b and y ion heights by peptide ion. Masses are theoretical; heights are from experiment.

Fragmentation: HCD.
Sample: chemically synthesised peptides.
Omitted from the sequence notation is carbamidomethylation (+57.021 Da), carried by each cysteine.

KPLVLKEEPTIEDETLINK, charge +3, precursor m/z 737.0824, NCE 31
[147.113, 287] <y1>
[226.155, 237] <b2>
[261.156, 999] <y2>
[339.239, 162] <b3>
[374.240, 412] <y3>
[404.768, 25] <b7 2+>
[438.307, 300] <b4>
[469.289, 112] <b8 2+>
[487.324, 150] <y4>
[517.816, 87] <b9 2+>
[551.392, 337] <b5>
[568.340, 250] <b10 2+>
[588.372, 225] <y5>
[624.882, 162] <b11 2+>
[636.838, 350] <y11 2+>
[679.487, 87] <b6>
[689.403, 112] <b12 2+>
[717.414, 225] <y6>
[746.917, 175] <b13 2+>
[808.529, 75] <b7>
[811.438, 162] <b14 2+>
[829.928, 87] <y14 2+>
[832.441, 474] <y7>
[861.962, 237] <b15 2+>
[886.470, 112] <y15 2+>
[918.504, 87] <b16 2+>
[936.004, 112] <y16 2+>
[937.572, 375] <b8>
[961.484, 787] <y8>
[975.046, 25] <b17 2+>
[992.546, 100] <y17 2+>
[1032.067, 62] <b18 2+>
[1041.073, 312] <y18 2+>
[1074.568, 337] <y9>
[1135.672, 87] <b10>
[1175.615, 200] <y10>
[1248.756, 37] <b11>
[1272.668, 350] <y11>
[1401.711, 75] <y12>
[1530.753, 75] <y13>
[1658.848, 37] <y14>

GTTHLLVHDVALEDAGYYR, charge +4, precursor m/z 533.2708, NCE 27
[159.076, 70] <b2>
[175.119, 50] <y1>
[251.126, 60] <y3 2+>
[279.637, 50] <y4 2+>
[315.156, 70] <y5 2+>
[338.182, 340] <y2>
[372.669, 20] <y6 2+>
[397.183, 20] <b4>
[430.243, 20] <b8 2+>
[462.917, 20] <b13 3+>
[487.756, 150] <b9 2+>
[501.246, 280] <y3>
[503.244, 10] <y13 3+>
[510.267, 50] <b5>
[537.291, 240] <b10 2+>
[558.267, 979] <y4>
[572.809, 999] <b11 2+>
[623.351, 30] <b6>
[629.351, 370] <b12 2+>
[693.872, 250] <b13 2+>
[722.420, 40] <b7>
[744.331, 200] <y6>
[751.386, 659] <b14 2+>
[786.904, 30] <b15 2+>
[815.415, 40] <b16 2+>
[859.478, 20] <b8>
[873.374, 10] <y7>
[974.505, 20] <b9>
[1073.574, 40] <b10>
[1144.611, 40] <b11>

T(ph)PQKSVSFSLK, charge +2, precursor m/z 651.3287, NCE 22
[147.113, 50] <y1>
[260.197, 20] <y2>
[279.074, 20] <b2>
[347.229, 20] <y3>
[407.133, 10] <b3>
[494.297, 10] <y4>
[512.295, 500] <y9 2+>
[535.228, 20] <b4>
[560.822, 999] <y10 2+>
[581.329, 40] <y5>
[680.398, 20] <y6>
[767.430, 120] <y7>
[895.525, 170] <y8>
[1023.583, 20] <y9>
[1120.636, 20] <y10>
[1155.545, 30] <b10>

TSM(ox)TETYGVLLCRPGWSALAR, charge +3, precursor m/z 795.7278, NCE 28
[175.119, 100] <y1>
[189.087, 90] <b2>
[336.122, 100] <b3>
[429.235, 80] <y8 2+>
[437.170, 30] <b4>
[566.213, 40] <b5>
[587.301, 100] <y10 2+>
[643.843, 180] <y11 2+>
[700.385, 320] <y12 2+>
[749.919, 120] <y13 2+>
[778.430, 859] <y14 2+>
[857.463, 60] <y8>
[859.962, 609] <y15 2+>
[910.485, 999] <y16 2+>
[975.007, 519] <y17 2+>
[1025.531, 949] <y18 2+>
[1099.048, 110] <y19 2+>

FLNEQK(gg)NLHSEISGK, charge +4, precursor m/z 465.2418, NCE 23
[147.113, 20] <y1>
[204.134, 20] <y2>
[261.160, 150] <b2>
[291.166, 30] <y3>
[310.666, 20] <y6 2+>
[375.203, 30] <b3>
[379.196, 50] <y7 2+>
[404.250, 30] <y4>
[409.554, 40] <y10 3+>
[413.547, 30] <b9 3+>
[435.738, 60] <y8 2+>
[452.241, 50] <y11 3+>
[485.572, 10] <b11 3+>
[492.759, 220] <y9 2+>
[495.255, 100] <y12 3+>
[504.245, 40] <b4>
[523.267, 10] <b12 3+>
[533.269, 999] <y13 3+>
[570.964, 599] <y14 3+>
[613.828, 150] <y10 2+>
[619.817, 10] <b9 2+>
[620.325, 90] <y6>
[632.304, 20] <b5>
[677.857, 70] <y11 2+>
[727.855, 20] <b11 2+>
[742.379, 70] <y12 2+>
[757.384, 20] <y7>
[799.400, 30] <y13 2+>